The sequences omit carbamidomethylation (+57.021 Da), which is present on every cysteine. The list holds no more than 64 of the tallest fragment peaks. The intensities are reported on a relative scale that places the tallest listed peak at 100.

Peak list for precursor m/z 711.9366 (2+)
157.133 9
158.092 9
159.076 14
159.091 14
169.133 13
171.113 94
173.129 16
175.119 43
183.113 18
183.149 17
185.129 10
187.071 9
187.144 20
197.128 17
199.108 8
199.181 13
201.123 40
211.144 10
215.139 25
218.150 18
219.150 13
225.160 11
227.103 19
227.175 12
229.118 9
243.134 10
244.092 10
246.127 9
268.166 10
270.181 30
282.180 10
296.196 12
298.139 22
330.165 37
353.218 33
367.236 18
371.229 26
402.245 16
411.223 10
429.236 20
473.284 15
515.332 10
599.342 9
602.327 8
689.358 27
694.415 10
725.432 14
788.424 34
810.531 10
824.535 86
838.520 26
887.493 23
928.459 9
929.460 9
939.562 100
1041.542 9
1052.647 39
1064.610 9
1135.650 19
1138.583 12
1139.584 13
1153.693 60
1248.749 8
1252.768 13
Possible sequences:
  AVVTLDLPVIQVR, probability 99%
Mods: none; Monoisotopic mass: 1421.8606 Da; Share of listed intensity explained: 63%; Cleavages seen: 8 of 12; Precursor neutral mass: 1421.859 Da; Residues the ladder does not order: A1-V2, L7-V9, Q11-V12
Fragment assignments:
157.133 9 none
158.092 9 y1-NH3
159.076 14 none
159.091 14 none
169.133 13 internal-PV-CO
171.113 94 b2
173.129 16 internal-VT-CO
175.119 43 y1
183.113 18 internal-VT-H2O
183.149 17 internal-LP-CO
185.129 10 none
187.071 9 none
187.144 20 internal-TL-CO
197.128 17 internal-PV
199.108 8 none
199.181 13 none
201.123 40 internal-VT
211.144 10 internal-LP
215.139 25 internal-TL
218.150 18 none
219.150 13 none
225.160 11 none
227.103 19 none
227.175 12 none
229.118 9 internal-LD
243.134 10 none
244.092 10 none
246.127 9 none
268.166 10 none
270.181 30 b3
282.180 10 none
296.196 12 none
298.139 22 none
330.165 37 internal-TLD
353.218 33 b4-H2O
367.236 18 none
371.229 26 b4
402.245 16 y3
411.223 10 none
429.236 20 internal-VTLD
473.284 15 none
515.332 10 y4
599.342 9 b6
602.327 8 none
689.358 27 none
694.415 10 b7-H2O
725.432 14 none
788.424 34 none
810.531 10 none
824.535 86 y7
838.520 26 none
887.493 23 none
928.459 9 none
929.460 9 none
939.562 100 y8
1041.542 9 none
1052.647 39 y9
1064.610 9 none
1135.650 19 none
1138.583 12 none
1139.584 13 none
1153.693 60 y10
1248.749 8 b12
1252.768 13 y11
Another precursor seems to contribute: VIREVQLPEAIVVSELANR, 3+, precursor 712.41. Ions: y4 at 473.28 | y5 at 602.33 | y6 at 689.36 | b6 at 725.43 | y7 at 788.42 | b7 at 838.52 | y8 at 887.49 | b9 at 1064.61 | b10 at 1135.65

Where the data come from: The study covers Alteromonas macleodii and Ruegeria pomeroyi DSS-3. The sample: strain: DSS-3; material: cells; medium: glucose + acetate. Protein cleavage by trypsin. Acquisition instrument: Orbitrap Fusion.